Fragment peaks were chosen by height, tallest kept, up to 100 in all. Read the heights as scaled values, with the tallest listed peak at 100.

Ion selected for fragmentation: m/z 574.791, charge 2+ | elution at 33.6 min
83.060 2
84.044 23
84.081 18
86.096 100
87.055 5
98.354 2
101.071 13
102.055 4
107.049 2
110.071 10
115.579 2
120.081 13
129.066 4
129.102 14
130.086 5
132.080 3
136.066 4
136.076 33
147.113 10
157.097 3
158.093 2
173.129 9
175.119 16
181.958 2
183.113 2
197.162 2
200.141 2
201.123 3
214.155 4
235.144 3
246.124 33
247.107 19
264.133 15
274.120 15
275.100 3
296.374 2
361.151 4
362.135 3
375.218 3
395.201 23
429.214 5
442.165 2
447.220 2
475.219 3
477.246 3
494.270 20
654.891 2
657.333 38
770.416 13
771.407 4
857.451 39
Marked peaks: 175.119 = y1 +R; 395.201 = y3 +GY; 494.270 = y4 +V; 657.333 = y5 +Y; 770.416 = y6 +L; 857.451 = y7 +S; 158.093 = y1-NH3; 477.246 = y4-NH3; 274.120 = b2-H2O; 275.100 = b2-NH3; 361.151 = b3-H2O; 362.135 = b3-NH3; 475.219 = b4-NH3; 101.071 = a1; 264.133 = a2; 129.102 = internal-VG-CO; 157.097 = internal-VG; 173.129 = internal-SL-CO; 183.113 = internal-SL-H2O; 201.123 = internal-SL; 84.044 = Imm-Q-NH3; 86.096 = Imm-L/I; 136.076 = Imm-Y
Leading candidate: QYSLYVGYR
Est. probability: 0.99
Alternative assignments: none in contention
Mods: none
Elemental formula: C54H77N13O15
Stretches of unproven order: Q1-Y2, G7-Y8

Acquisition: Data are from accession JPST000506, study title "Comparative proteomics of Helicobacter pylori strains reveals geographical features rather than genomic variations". Recorded for this sample: organism: Helicobacter pylori. Enzyme: trypsin.